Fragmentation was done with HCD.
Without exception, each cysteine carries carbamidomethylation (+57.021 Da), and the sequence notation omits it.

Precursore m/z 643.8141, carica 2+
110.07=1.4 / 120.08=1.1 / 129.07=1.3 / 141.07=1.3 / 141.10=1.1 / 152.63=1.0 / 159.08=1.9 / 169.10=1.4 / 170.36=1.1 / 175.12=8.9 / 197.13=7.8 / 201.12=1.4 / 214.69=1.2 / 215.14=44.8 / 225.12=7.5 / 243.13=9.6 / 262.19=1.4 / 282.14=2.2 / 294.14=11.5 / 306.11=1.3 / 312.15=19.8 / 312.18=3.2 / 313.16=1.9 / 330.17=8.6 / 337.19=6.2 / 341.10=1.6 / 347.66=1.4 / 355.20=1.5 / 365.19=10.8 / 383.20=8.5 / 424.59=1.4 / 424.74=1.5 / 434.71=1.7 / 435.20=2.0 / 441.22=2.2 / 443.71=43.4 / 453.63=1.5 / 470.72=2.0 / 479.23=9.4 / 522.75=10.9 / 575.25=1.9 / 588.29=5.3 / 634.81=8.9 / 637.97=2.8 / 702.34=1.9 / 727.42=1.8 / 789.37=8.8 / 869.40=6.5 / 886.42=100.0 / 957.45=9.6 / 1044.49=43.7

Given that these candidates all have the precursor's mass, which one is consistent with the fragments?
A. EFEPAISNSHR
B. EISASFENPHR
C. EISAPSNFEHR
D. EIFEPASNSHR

EISAPSNFEHR, labeled C.

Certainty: firm
Peaks accounted for: 175.12 [y1+]; 441.22 [y3+]; 588.29 [y4+]; 702.34 [y5+]; 789.37 [y6+]; 886.42 [y7+]; 443.71 [y7++]; 957.45 [y8+]; 479.23 [y8++]; 1044.49 [y9+]; 522.75 [y9++]; 243.13 [b2+]; 330.17 [b3+]; 869.40 [y7-NH3+]; 434.71 [y7-H2O++]; 435.20 [y7-NH3++]; 470.72 [y8-NH3++]; 225.12 [b2-H2O+]; 383.20 [b4-H2O+]; 215.14 [a2+]; 634.81 [parent-H2O++]; 141.07 [SA-H2O internal]; 141.10 [AP-CO internal]; 159.08 [SA internal]; 169.10 [AP internal]; 201.12 [IS internal]; 575.25 [PSNFE internal]; 110.07 [imm. H]; 120.08 [imm. F]